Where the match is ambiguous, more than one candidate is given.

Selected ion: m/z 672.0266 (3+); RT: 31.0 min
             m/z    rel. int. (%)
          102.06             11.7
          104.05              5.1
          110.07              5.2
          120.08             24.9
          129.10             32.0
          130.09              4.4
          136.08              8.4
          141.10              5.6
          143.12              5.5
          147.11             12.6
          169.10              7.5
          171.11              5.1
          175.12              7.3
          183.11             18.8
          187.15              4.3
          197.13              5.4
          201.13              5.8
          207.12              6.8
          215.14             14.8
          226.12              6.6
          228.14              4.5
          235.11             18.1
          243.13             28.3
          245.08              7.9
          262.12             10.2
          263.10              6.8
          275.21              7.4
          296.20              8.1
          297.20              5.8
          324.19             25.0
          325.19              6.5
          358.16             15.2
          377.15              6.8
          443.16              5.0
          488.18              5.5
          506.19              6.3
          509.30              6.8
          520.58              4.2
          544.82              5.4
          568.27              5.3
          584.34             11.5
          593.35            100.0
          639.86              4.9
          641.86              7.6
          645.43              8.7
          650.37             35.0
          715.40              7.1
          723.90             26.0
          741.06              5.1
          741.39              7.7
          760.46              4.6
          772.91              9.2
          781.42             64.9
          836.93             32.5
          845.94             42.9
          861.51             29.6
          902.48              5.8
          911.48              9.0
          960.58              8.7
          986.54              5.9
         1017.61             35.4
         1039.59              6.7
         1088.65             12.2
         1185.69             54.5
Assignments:
- 147.11: y1
- 275.21: y2
- 645.43: y5
- 760.46: y6
- 861.51: y7
- 960.58: y8
- 1017.61: y9
- 509.30: y9^2+
- 1088.65: y10
- 544.82: y10^2+
- 1185.69: y11
- 593.35: y11^2+
- 650.37: y12^2+
- 723.90: y13^2+
- 781.42: y14^2+
- 845.94: y15^2+
- 902.48: y16^2+
- 324.19: b3
- 568.27: b5
- 129.10: y1-H2O
- 130.09: y1-NH3
- 584.34: y11-H2O^2+
- 641.86: y12-NH3^2+
- 715.40: y13-NH3^2+
- 772.91: y14-NH3^2+
- 836.93: y15-H2O^2+
- 183.11: a2
- 296.20: a3
- 141.10: internal PA-CO
- 169.10: internal PA
- 201.13: internal VT
- 215.14: internal LE-CO
- 226.12: internal PAG
- 228.14: internal AGV
- 235.11: internal DF-CO
- 243.13: internal LE
- 245.08: internal ED
- 262.12: internal FN
- 263.10: internal DF
- 325.19: internal PAGV
- 358.16: internal LED
- 377.15: internal DFN
- 506.19: internal EDFN
- 102.06: imm(E)
- 120.08: imm(F)
Suggested sequence: [Gln->pyro-Glu]-QVLEDFNPAGVTDEKLKK
Chance of being right: 0.99
Not ruled out: nothing close
Chemical formula: C90H144N22O30
Precursor error: +8.0 ppm
Share of listed intensity explained: 88%
Backbone bonds with an ion: 14 of 17
Order not shown by the fragments: Q1-V2, E14-L16

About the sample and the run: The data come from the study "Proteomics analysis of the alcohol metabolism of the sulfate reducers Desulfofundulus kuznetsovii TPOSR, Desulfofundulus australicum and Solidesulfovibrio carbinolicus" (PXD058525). Sample conditions: material: cells; genotype: wild type; treatment: electron donor: methanol; dose: 20 mM; medium: sulfate basal medium with cobalt and vitamin B12; time: mid-exponential phase. Enzyme used for proteolysis: trypsin. Run on Orbitrap Exploris 480, fragmented with HCD.